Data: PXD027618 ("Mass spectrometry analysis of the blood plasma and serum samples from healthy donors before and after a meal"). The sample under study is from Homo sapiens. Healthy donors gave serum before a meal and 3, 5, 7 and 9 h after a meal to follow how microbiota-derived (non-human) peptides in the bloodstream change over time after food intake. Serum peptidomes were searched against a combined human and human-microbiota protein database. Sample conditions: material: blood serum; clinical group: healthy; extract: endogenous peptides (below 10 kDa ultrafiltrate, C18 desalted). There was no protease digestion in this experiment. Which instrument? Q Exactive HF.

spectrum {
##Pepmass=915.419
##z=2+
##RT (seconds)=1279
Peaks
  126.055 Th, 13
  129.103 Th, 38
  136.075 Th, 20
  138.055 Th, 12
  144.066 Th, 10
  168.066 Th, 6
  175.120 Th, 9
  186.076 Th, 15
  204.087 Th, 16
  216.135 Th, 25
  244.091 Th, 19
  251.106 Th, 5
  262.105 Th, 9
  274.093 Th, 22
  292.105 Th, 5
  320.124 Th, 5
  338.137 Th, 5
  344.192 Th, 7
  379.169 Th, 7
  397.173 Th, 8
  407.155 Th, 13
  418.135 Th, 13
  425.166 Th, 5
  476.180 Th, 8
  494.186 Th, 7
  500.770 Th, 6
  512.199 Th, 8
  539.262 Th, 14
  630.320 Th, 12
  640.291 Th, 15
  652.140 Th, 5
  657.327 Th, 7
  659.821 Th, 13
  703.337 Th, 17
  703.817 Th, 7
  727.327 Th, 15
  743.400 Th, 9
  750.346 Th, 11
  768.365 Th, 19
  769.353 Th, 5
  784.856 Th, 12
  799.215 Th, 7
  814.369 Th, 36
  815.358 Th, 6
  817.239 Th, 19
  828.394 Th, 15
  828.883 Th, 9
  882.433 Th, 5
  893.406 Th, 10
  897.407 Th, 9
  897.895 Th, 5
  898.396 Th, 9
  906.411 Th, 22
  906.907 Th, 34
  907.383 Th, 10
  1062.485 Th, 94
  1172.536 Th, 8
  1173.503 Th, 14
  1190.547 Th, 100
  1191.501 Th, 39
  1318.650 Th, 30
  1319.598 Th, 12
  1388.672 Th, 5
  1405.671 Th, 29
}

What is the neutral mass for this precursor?
Applying (m/z − 1.00728) × 2 yields 1828.823 Da.

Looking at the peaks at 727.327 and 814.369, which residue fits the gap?
The difference is 87.042, which corresponds to serine (S), residue mass 87.032.

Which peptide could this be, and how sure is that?
SSSYSKQFTSSTSYNR
Reliability: 99%
Next best: none

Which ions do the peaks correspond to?
136.075 Imm-Y; 175.120 y1; 216.135 int(SK); 244.091 b3-H2O; 262.105 b3; 320.124 int(SSY-H2O); 338.137 int(SSY); 344.192 int(SKQ); 397.173 a4; 407.155 b4-H2O; 425.166 b4; 494.186 b5-H2O; 512.199 b5; 539.262 y4; 640.291 b6; 659.821 y11++; 703.337 y12++; 727.327 y6; 750.346 b7-H2O; 768.365 b7; 784.856 y13++; 814.369 y7; 828.394 y14++; 897.407 b8-H2O; 898.396 b8-NH3; 906.411 p-H2O++; 906.907 p-NH3++; 1062.485 y9; 1172.536 b11-H2O; 1173.503 b11-NH3; 1190.547 b11; 1318.650 y11; 1405.671 y12

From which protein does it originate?
Fibrinogen alpha chain (FGA, P02671), residues 576 to 591.

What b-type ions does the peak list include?
b3, b4, b5, b6, b7 and b11.

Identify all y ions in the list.
y1, y4, y6, y7, y9, y11, y12, y13 and y14.